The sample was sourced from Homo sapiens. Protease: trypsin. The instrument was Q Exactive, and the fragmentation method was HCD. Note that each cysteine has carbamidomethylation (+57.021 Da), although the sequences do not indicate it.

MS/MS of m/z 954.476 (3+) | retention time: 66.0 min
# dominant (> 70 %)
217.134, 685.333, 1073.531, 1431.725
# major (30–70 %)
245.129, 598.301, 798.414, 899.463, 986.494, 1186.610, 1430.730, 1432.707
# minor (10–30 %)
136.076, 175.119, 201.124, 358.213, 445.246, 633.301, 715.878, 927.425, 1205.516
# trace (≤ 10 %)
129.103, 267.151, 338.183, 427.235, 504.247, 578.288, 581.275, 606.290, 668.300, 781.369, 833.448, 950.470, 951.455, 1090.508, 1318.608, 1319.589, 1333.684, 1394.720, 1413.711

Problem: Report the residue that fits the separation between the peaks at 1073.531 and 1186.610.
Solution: Delta = 113.079; match: leucine or isoleucine (L/I) (residue mass 113.084).

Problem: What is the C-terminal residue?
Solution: Arginine, written R.

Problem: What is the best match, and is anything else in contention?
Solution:
1. FFGEGLFEYDLLPFLSSTISPYYR (prob. 0.99)

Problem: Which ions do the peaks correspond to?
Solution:
175.12  y1
338.18  y2
598.30  y4
685.33  y5
798.41  y6
899.46  y7
986.49  y8
1073.53  y9
1186.61  y10
1333.68  y11
1430.73  y12
715.88  y12(2+)
927.43  b8
1090.51  b9
1205.52  b10
1318.61  b11
581.28  y4-NH3
668.30  y5-NH3
1413.71  y12-NH3
633.30  b6-H2O
267.15  a2
201.12  int. LS
217.13  int. PF-CO
245.13  int. PF
358.21  int. LPF
445.25  int. PFLS
136.08  immonium Y
1431.73  y12 iso1

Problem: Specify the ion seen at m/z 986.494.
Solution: m/z 986.494 is due to y8, that is, the last 8 residues (STISPYYR), charge 1+.

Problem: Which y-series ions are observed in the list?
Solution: y1, y2, y4, y5, y6, y7, y8, y9, y10, y11 and y12.

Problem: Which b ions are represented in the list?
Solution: b8, b9, b10 and b11.

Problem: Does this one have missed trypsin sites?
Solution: Count: 0.